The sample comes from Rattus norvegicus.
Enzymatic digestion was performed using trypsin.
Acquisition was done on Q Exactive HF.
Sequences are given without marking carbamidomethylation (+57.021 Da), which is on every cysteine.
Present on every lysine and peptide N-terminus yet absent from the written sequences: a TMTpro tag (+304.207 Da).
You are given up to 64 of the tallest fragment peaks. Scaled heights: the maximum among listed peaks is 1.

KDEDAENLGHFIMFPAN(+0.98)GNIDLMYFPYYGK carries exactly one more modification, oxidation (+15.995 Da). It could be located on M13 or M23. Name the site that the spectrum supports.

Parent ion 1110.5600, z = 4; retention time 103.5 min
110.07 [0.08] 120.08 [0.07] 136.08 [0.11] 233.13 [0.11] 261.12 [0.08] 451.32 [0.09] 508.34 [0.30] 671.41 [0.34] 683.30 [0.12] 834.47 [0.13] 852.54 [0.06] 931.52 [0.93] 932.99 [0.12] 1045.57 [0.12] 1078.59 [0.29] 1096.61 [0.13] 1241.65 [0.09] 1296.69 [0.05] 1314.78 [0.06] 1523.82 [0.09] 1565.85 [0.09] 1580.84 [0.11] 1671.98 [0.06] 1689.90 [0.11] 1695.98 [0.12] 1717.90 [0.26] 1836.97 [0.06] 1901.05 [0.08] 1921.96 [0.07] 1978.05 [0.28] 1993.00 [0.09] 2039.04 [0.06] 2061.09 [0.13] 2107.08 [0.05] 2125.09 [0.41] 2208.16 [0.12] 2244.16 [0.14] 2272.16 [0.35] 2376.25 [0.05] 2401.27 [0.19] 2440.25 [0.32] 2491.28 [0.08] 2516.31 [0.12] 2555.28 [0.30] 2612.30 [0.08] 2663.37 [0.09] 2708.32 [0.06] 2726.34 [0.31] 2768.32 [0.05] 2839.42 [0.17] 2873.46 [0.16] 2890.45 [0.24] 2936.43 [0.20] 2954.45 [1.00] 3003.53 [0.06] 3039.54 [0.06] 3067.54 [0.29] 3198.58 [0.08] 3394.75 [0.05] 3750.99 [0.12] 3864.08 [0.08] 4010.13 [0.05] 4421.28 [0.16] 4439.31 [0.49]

The modified residue is M13: KDEDAENLGHFIM(+15.99)FPAN(+0.98)GNIDLMYFPYYGK. A modification at M13 accounts for b13 at 2125.09, b14 at 2272.16 and b21 at 2954.45, whereas one at M23 does not.

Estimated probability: 0.90
Not ruled out: KDEDAENLGHFIM(+15.99)FPANGN(+0.98)IDLMYFPYYGK (0.05)
Fragment assignments (first sequence):
mz,ion
110.07,imm(H)
120.08,imm(F)
136.08,imm(Y)
233.13,int. PY-CO
261.12,int. PY
451.32,y1
508.34,y2
671.41,y3
834.47,y4
852.54,b2
931.52,y5
932.99,b11++
1078.59,y6
1096.61,b4
1241.65,y7
1296.69,b6
1523.82,b8
1580.84,b9
1689.90,a10
1717.90,b10
1978.05,b12
2061.09,b13-CH4SO
2107.08,b13-H2O
2125.09,b13
2208.16,b14-CH4SO
2244.16,a14
2272.16,b14
2376.25,b16-CH4SO
2440.25,b16
2491.28,b17-CH4SO
2555.28,b17
2612.30,b18
2708.32,b19-H2O
2726.34,b19
2839.42,b20
2890.45,b21-CH4SO
2936.43,b21-H2O
2954.45,b21
3003.53,b22-CH4SO
3039.54,a22
3067.54,b22
3198.58,b23